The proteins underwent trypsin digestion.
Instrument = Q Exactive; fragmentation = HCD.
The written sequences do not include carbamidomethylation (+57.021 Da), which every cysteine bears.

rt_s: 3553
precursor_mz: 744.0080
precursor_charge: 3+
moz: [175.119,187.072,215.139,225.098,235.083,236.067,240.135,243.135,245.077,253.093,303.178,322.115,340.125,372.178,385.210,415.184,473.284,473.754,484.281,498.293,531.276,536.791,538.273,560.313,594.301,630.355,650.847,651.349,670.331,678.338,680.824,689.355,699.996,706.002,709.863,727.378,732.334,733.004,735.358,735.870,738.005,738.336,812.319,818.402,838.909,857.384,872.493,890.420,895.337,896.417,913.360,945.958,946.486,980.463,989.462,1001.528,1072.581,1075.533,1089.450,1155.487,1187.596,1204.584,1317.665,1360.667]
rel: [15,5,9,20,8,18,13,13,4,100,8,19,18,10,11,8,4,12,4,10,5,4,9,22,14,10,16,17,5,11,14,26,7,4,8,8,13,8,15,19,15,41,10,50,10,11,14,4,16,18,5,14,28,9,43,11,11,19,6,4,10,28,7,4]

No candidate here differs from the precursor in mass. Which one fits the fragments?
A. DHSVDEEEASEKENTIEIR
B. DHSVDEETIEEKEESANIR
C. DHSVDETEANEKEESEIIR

Option B: DHSVDEETIEEKEESANIR.

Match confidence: secure, 99%
Ion assignments: 253.093 b2; 818.402 y7; 989.462 y17^2; 738.336 parent-NH3^3; 1204.584 y10; 946.486 y8; 689.355 y6; 560.313 y5; 225.098 a2; 1075.533 y9; 322.115 b3-H2O; 340.125 b3; 896.417 y15^2; 895.337 b8-H2O; 738.005 parent-H2O^3; 175.119 y1; 945.958 y16^2; 243.135 int(IE); 473.754 y8^2; 812.319 b7; 838.909 y14^2; 372.178 int(IEE); 980.463 y17-H2O^2; 538.273 y9^2; 215.139 int(TI); 709.863 y12^2; 235.083 b2-H2O; 1317.665 y11; 913.360 b8; 473.284 y4; 245.077 int(DE); 1155.487 b10